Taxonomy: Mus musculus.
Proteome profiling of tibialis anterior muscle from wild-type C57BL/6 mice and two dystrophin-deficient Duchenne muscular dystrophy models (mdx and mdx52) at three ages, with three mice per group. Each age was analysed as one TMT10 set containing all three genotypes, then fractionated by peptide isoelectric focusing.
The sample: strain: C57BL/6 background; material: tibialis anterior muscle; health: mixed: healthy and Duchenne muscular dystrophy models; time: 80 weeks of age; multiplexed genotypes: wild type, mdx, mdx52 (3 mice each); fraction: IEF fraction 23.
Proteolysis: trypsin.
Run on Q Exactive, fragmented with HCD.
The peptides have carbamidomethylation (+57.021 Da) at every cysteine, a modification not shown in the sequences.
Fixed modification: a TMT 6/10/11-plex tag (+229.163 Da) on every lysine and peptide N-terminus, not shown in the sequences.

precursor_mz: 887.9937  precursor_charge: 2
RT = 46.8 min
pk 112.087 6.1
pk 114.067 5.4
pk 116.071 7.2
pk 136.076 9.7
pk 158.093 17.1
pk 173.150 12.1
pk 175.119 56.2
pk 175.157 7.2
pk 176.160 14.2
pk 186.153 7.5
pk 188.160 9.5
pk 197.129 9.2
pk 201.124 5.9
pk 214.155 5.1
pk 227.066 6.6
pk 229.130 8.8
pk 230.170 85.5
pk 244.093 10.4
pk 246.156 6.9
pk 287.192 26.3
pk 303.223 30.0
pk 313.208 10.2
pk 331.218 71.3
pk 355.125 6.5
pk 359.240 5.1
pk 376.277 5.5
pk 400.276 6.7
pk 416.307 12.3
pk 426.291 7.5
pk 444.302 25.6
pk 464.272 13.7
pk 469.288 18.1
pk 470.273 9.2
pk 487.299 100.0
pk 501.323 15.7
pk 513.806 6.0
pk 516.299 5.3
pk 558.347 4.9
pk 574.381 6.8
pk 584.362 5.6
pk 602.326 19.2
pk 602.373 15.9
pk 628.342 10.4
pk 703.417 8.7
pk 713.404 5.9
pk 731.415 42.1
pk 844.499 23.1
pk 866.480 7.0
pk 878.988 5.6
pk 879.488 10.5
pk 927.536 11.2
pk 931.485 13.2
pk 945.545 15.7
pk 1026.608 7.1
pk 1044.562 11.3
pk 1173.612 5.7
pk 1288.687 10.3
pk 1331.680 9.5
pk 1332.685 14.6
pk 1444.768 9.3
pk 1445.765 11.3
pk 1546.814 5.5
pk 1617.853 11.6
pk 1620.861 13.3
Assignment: TLGTEITVEDQLAR (confident)
Intensity explained: 77%
Backbone bonds with an ion: 12 of 13
From protein: Non-selective voltage-gated ion channel VDAC1 (Vdac1, Q60932)
Position in protein: 93-106
Species: Mus musculus
Measured neutral mass: 1773.973 Da
Specificity: one end was not made by the enzyme
Order not shown by the fragments: V8-E9
Explained peaks:
pk 112.087 6.1 = immonium R-NH3
pk 114.067 5.4 = ?
pk 116.071 7.2 = ?
pk 136.076 9.7 = ?
pk 158.093 17.1 = y(1)-NH3
pk 173.150 12.1 = ?
pk 175.119 56.2 = y(1)
pk 175.157 7.2 = ?
pk 176.160 14.2 = ?
pk 186.153 7.5 = ?
pk 188.160 9.5 = ?
pk 197.129 9.2 = ?
pk 201.124 5.9 = internal TV
pk 214.155 5.1 = ?
pk 227.066 6.6 = ?
pk 229.130 8.8 = y(2)-NH3
pk 230.170 85.5 = whole tag
pk 244.093 10.4 = internal DQ
pk 246.156 6.9 = y(2)
pk 287.192 26.3 = ?
pk 303.223 30.0 = a(1)
pk 313.208 10.2 = ?
pk 331.218 71.3 = b(1)
pk 355.125 6.5 = ?
pk 359.240 5.1 = y(3)
pk 376.277 5.5 = ?
pk 400.276 6.7 = ?
pk 416.307 12.3 = a(2)
pk 426.291 7.5 = b(2)-H2O
pk 444.302 25.6 = b(2)
pk 464.272 13.7 = ?
pk 469.288 18.1 = y(4)-H2O
pk 470.273 9.2 = y(4)-NH3
pk 487.299 100.0 = y(4)
pk 501.323 15.7 = b(3)
pk 513.806 6.0 = ?
pk 516.299 5.3 = ?
pk 558.347 4.9 = ?
pk 574.381 6.8 = a(4)
pk 584.362 5.6 = b(4)-H2O
pk 602.326 19.2 = y(5)
pk 602.373 15.9 = b(4)
pk 628.342 10.4 = ?
pk 703.417 8.7 = a(5)
pk 713.404 5.9 = b(5)-H2O
pk 731.415 42.1 = b(5)
pk 844.499 23.1 = b(6)
pk 866.480 7.0 = ?
pk 878.988 5.6 = precursor-H2O²⁺
pk 879.488 10.5 = precursor-H2O²⁺ iso1
pk 927.536 11.2 = b(7)-H2O
pk 931.485 13.2 = y(8)
pk 945.545 15.7 = b(7)
pk 1026.608 7.1 = b(8)-H2O
pk 1044.562 11.3 = y(9)
pk 1173.612 5.7 = y(10)
pk 1288.687 10.3 = b(10)
pk 1331.680 9.5 = y(12)
pk 1332.685 14.6 = y(12) iso1
pk 1444.768 9.3 = y(13)
pk 1445.765 11.3 = y(13) iso1
pk 1546.814 5.5 = ?
pk 1617.853 11.6 = ?
pk 1620.861 13.3 = ?